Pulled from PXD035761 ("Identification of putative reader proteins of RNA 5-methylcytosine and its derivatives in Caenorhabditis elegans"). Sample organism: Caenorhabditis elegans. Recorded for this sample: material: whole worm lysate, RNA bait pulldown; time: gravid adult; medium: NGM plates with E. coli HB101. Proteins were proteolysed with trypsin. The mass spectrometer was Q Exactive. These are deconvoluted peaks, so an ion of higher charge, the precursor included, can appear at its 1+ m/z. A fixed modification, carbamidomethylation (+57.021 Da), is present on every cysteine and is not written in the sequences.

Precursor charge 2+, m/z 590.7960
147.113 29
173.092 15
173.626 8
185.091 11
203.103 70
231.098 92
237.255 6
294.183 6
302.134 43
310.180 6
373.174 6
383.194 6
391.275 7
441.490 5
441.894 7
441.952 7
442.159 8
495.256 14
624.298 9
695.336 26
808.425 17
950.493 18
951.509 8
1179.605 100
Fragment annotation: 147.113 y1 +K, 310.180 y2 +Y, 495.256 y4 +AN, 624.298 y5 +E, 695.336 y6 +A, 808.425 y7 +L, 950.493 y9 +AA, 231.098 b2 +TE, 302.134 b3 +A, 373.174 b4 +A, 203.103 a2
Putative peptide: TEAALAEANYK
ID confidence: 0.99
Monoisotopic mass: 1179.5772 Da
Precursor error: +0.2 ppm
Intensity explained: 63%
Cleavages seen: 8 of 10
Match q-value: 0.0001
Observed mass: 1179.577 Da
Residues the ladder does not order: T1-E2, A8-N9